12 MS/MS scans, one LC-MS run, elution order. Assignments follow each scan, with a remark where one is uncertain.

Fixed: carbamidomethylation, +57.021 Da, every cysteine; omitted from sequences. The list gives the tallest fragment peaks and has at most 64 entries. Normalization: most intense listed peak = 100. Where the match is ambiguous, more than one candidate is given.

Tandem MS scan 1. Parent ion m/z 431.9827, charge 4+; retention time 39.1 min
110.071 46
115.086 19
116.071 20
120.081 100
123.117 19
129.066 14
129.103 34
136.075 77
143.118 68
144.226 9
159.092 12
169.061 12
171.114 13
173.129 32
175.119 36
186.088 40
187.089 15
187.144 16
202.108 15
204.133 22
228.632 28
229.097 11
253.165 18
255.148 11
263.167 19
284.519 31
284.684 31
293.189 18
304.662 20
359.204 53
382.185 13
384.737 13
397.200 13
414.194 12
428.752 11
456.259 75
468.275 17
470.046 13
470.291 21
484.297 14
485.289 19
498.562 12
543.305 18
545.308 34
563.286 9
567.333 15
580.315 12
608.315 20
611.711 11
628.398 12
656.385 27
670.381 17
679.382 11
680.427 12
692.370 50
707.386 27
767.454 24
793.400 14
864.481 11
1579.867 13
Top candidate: GQPREPQVYTLPPSR
Assignment confidence: 0.90
Close rivals: none found
Modified residues: none | Formula: C76H121N23O23 | Bond coverage: 5 of 14 | Order taken from the database: G1-Q2, P3-Q7, V8-L11, P13-S14
Peak assignments:
ion	m/z
imm Y	136.075
y4	456.259
y3	359.204
b2	186.088
y1	175.119
y4²⁺	228.632
int PREPQV	707.386
int PREPQ	608.315
b7	793.400
b7²⁺	397.200
b2-NH3	169.061
a3	255.148

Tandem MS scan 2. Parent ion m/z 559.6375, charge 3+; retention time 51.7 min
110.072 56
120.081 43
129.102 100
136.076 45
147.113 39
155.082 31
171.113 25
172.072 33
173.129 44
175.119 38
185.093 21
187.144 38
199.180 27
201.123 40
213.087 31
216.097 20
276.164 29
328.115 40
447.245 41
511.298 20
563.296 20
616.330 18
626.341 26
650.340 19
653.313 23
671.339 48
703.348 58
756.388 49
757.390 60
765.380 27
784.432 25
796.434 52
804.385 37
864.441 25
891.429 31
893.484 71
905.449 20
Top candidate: NGEEKLLPGLDLNHK
Assignment confidence: 0.90
Close rivals: none found
Modified residues: none | Formula: C73H121N21O24 | Bond coverage: 6 of 14 | Order taken from the database: N1-G2, E3-L6, G9-D11, L12-H14
Peak assignments:
ion	m/z
y1-H2O	129.102
y8	893.484
b14-NH3²⁺	757.390
imm H	110.072
y7	796.434
b6	671.339
y8²⁺	447.245
y1	147.113
b2	172.072
b7	784.432
b8-NH3	864.441
y4	511.298

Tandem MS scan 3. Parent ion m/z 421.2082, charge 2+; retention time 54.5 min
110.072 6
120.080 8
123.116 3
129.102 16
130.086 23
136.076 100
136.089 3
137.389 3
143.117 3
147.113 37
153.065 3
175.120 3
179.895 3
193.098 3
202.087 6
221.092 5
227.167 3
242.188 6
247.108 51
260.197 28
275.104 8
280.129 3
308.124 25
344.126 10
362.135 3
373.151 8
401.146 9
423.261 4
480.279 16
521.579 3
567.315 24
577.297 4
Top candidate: [Gln->pyro-Glu]-QYSGYLK
Assignment confidence: 0.98
Close rivals: none found
Modified residues: cyclisation to pyroglutamate on the N-terminus | Formula: C40H56N8O12 | Bond coverage: 5 of 6 | Order taken from the database: Q1-Y2
Peak assignments:
ion	m/z
imm Y	136.076
a2	247.108
y1	147.113
y2	260.197
int YSG	308.124
y5	567.315
y1-NH3	130.086
y1-H2O	129.102
y4	480.279
b3-H2O	344.126
b4-H2O	401.146
b2	275.104
y2-H2O	242.188
int GY	221.092
y3	423.261
int GY-CO	193.098
b3	362.135

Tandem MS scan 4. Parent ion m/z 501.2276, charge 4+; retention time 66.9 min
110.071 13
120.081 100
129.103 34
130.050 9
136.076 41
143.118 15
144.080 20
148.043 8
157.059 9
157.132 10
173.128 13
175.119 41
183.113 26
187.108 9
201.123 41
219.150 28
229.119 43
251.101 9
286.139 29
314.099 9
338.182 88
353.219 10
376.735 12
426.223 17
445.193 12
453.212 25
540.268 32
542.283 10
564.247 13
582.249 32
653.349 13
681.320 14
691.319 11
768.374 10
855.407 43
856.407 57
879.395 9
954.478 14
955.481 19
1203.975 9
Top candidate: LDSELKNM[Oxidation]QDMVEDYR
Assignment confidence: 0.45
Close rivals: LDSELKNMQDM[Oxidation]VEDYR 0.40
The site of the modification is ambiguous.
Peak assignments, taking the likeliest candidate:
ion	m/z
y2	338.182
b2	229.119
y1	175.119
imm Y	136.076
a2	201.123
y4	582.249
b5-H2O	540.268
y3	453.212
y5	681.320
y4-H2O	564.247
b4	445.193

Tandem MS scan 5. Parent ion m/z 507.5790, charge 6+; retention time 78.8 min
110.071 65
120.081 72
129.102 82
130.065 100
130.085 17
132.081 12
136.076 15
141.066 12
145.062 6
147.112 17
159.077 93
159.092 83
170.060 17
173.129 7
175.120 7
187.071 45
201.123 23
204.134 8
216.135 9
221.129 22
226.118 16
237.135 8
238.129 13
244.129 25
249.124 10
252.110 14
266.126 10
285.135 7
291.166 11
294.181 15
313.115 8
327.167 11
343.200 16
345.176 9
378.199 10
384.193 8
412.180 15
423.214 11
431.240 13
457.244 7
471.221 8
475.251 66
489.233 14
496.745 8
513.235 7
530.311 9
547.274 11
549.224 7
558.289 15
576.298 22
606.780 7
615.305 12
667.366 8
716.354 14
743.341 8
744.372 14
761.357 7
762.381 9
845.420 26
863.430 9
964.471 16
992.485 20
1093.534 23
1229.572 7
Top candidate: SKEGSIWNHQPCFLKDWEMHVHFK
Assignment confidence: 0.90
Close rivals: none found
Modified residues: only the fixed ones | Formula: C139H198N38O36S2 | Bond coverage: 9 of 23 | Order taken from the database: S1-K2, G4-S5, I6-D16, W17-M19
Peak assignments:
ion	m/z
imm W	159.092
y1-H2O	129.102
imm F	120.081
imm H	110.071
y15-H2O²⁺	992.485
y1	147.112
y1-NH3	130.085
b16²⁺	964.471
y2	294.181
b5	489.233
y3	431.240
b3-H2O	327.167
b2	216.135
y4	530.311
b3	345.176
y5	667.366
b4-H2O	384.193
b5-H2O	471.221

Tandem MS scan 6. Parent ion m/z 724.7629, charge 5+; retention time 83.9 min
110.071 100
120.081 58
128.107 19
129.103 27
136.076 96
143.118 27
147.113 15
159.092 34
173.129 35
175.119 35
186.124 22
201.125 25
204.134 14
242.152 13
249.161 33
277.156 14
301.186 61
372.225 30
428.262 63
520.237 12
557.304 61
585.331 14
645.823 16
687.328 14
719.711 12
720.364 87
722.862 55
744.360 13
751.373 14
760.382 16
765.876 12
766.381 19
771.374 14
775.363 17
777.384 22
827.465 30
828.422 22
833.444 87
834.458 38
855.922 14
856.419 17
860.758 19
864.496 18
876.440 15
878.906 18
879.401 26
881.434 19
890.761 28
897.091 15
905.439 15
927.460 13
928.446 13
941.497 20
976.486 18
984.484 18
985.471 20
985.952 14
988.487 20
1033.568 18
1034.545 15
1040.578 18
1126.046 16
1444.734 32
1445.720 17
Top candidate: VTM[Oxidation]ATHPDGFRLEGPLAAAHSPGPCTVLYEGPVR
Assignment confidence: 0.90
Close rivals: none found
Modified residues: oxidation on M3 | Formula: C159H247N45O48S2 | Bond coverage: 15 of 33 | Order taken from the database: V1-T2, M3-T5, P7-A17, P22-G23, P24-C25, T26-V27, P32-V33
Peak assignments:
ion	m/z
imm H	110.071
imm Y	136.076
y7	833.444
y6	720.364
y4	428.262
y5	557.304
imm F	120.081
y13²⁺	722.862
y1	175.119
a2	173.129
int LY-CO	249.161
y13	1444.734
b2	201.125
b23³⁺	777.384
y3²⁺	186.124
y28³⁺	988.487
y14²⁺	766.381
b19²⁺	976.486
y9	1033.568
y11²⁺	645.823
b17²⁺	905.439
int LY	277.156
b5	520.237

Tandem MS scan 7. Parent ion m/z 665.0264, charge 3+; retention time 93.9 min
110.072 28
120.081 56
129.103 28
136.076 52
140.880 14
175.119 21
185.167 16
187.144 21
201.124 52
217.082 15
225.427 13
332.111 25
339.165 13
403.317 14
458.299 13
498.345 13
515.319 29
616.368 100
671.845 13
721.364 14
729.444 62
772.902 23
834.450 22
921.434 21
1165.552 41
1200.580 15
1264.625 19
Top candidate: FPHPIEISEDVITGPTIK
Assignment confidence: 0.90
Close rivals: none found
Modified residues: none | Formula: C92H145N21O28 | Bond coverage: 7 of 17 | Order taken from the database: F1-E6, S8-D10, P15-K18
Peak assignments:
ion	m/z
y6	616.368
y7	729.444
imm F	120.081
int IS	201.124
b10	1165.552
y5	515.319
imm H	110.072
y1-H2O	129.103
int SED	332.111
b7	834.450
b11	1264.625
int SE	217.082
b6	721.364
y4	458.299

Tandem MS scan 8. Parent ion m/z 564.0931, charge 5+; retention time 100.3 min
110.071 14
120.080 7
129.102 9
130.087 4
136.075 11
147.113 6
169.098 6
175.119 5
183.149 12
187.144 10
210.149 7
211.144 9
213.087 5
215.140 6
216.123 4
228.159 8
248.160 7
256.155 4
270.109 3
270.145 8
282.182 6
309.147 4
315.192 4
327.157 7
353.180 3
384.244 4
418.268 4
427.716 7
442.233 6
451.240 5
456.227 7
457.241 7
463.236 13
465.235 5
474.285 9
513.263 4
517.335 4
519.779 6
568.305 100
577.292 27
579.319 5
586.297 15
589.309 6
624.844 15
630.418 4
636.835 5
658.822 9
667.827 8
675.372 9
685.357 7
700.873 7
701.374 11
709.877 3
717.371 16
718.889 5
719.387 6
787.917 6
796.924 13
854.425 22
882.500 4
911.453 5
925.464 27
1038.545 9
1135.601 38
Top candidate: ELQLHGNHLEYIPDGAFDHLVGLTK
Assignment confidence: 0.99
Close rivals: none found
Modified residues: none | Formula: C128H194N34O38 | Bond coverage: 13 of 24 | Order taken from the database: E1-H8, L9-E10, G15-F17, G22-L23
Peak assignments:
ion	m/z
b10-H2O²⁺	577.292
b10²⁺	586.297
imm H	110.071
imm Y	136.075
y1-H2O	129.102
b11-H2O²⁺	658.822
b11²⁺	667.827
y2	248.160
y13²⁺	685.357
y13³⁺	457.241
b8-H2O²⁺	456.227
imm F	120.080
a2	215.140
y1	147.113
b8²⁺	465.235
y12²⁺	636.835
b8-H2O	911.453
y11²⁺	579.319
b9-NH3²⁺	513.263
y4	418.268
y1-NH3	130.087
y8	882.500
y5	517.335
y7²⁺	384.244
y6	630.418
int PDG	270.109
b3-H2O	353.180

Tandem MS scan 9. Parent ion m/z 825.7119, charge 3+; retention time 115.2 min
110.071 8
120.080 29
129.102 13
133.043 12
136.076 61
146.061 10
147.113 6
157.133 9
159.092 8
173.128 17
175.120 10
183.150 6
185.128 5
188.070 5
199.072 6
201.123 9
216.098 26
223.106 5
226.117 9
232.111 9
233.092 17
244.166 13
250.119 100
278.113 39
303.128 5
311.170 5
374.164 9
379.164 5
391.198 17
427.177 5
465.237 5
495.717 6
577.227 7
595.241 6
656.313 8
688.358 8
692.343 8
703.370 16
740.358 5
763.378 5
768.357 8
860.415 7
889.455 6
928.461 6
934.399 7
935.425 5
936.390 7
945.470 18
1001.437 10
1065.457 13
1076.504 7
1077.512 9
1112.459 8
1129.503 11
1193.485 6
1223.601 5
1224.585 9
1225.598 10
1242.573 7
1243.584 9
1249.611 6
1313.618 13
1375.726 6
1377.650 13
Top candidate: NYISQYSEIAIQMM[Oxidation]MHM[Oxidation]QPK
Assignment confidence: 0.40
Close rivals: NYISQYSEIAIQMMM[Oxidation]HM[Oxidation]QPK 0.40; something unlisted 0.20
The site of the modification is ambiguous.
Peak assignments, taking the likeliest candidate:
ion	m/z
a2	250.119
imm Y	136.076
b2	278.113
b3	391.198
y1-H2O	129.102
y2	244.166
y11-CH4SO	1313.618
y8-CH4SO	1001.437
y10-CH4SO isotope	1243.584
y5	656.313
imm H	110.071
y10-CH4SO	1242.573
y7	934.399
y1	147.113
y9	1193.485
y15²⁺	935.425
int SQY	379.164
Probable co-eluting peptide: SSQALAFESSAGIFMGNAGATGLER/3 at m/z 824.73, with y1 175.120, b3 303.128, y7 703.370, y10 945.470, b13 1249.611

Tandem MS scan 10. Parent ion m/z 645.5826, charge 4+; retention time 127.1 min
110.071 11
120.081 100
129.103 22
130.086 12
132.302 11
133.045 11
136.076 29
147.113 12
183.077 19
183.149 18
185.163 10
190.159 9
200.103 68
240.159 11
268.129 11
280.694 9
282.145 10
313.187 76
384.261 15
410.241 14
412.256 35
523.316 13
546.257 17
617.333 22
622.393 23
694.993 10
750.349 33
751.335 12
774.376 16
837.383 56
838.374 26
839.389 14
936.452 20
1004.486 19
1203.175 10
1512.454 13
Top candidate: AQLVPLPPSTYVEFTVSGTDCVAK
Assignment confidence: 0.90
Close rivals: none found
Modified residues: only the fixed ones | Formula: C116H183N27O37S | Bond coverage: 8 of 23 | Order taken from the database: A1-Q2, P5-L6, P7-T15, G18-A23
Peak assignments:
ion	m/z
imm F	120.081
b3	313.187
b2	200.103
y8	837.383
b4	412.256
y7	750.349
imm Y	136.076
b6	622.393
y1-H2O	129.103
y9	936.452
b2-NH3	183.077
int PPSTY	546.257
a4	384.261
y1-NH3	130.086
y1	147.113
imm C(cam)	133.045
int PPS	282.145

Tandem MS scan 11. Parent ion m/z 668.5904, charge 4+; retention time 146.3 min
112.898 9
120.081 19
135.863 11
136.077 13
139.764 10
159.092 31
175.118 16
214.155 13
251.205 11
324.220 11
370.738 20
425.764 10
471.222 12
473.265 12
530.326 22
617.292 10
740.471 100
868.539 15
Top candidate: QIAEGTSISEMWQNDLQPLLIER
Assignment confidence: 0.60
Close rivals: something unlisted 0.40
Peak assignments:
ion	m/z
y6	740.471
imm W	159.092
y4	530.326
y6²⁺	370.738
y1	175.118
y7	868.539
a2	214.155
int QNDL	471.222
y7-H2O²⁺	425.764

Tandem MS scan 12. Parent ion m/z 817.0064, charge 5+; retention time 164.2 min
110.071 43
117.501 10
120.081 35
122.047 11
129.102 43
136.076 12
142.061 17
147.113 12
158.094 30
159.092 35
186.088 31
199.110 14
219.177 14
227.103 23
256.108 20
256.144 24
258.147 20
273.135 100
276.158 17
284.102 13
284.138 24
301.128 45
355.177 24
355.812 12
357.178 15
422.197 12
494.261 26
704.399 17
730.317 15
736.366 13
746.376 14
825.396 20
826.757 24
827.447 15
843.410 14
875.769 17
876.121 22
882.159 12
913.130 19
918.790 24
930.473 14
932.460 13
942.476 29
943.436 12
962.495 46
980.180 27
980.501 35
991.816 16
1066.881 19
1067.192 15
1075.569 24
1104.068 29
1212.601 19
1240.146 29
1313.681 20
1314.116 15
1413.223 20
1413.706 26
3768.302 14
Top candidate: NWPWASGGSSILAEFGTLHLEFMHLSHLSGNPIFAEK
Assignment confidence: 0.90
Close rivals: none found
Modified residues: none | Formula: C189H274N48O52S | Bond coverage: 13 of 36 | Order taken from the database: N1-W2, P3-I11, G16-L18, H19-H27, S29-N31, P32-I33, F34-A35
Peak assignments:
ion	m/z
a2	273.135
y9	962.495
b2	301.128
imm H	110.071
y1-H2O	129.102
imm W	159.092
imm F	120.081
y25³⁺	942.476
y19²⁺	1104.068
y26³⁺	980.180
y4	494.261
int WP	284.138
y22³⁺	826.757
int PWA	355.177
y10	1075.569
y24³⁺	918.790
int WP-CO	256.144
y25²⁺	1413.223
y2-H2O	258.147
y2	276.158
y6	704.399
y23³⁺	875.769
y19³⁺	736.366
b2-NH3	284.102
y1	147.113

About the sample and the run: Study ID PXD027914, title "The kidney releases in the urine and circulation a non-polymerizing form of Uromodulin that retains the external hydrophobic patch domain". Organism(s): Homo sapiens. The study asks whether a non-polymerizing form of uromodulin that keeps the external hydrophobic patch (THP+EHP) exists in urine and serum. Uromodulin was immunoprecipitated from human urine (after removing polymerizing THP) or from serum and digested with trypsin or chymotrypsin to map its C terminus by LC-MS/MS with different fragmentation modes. Conditions of this sample: material: urine; method: Orbitrap Exploris 480, FAIMS 3 compensation voltages, 180 min gradient. Proteolytic enzyme: trypsin. How were the ions fragmented? By HCD.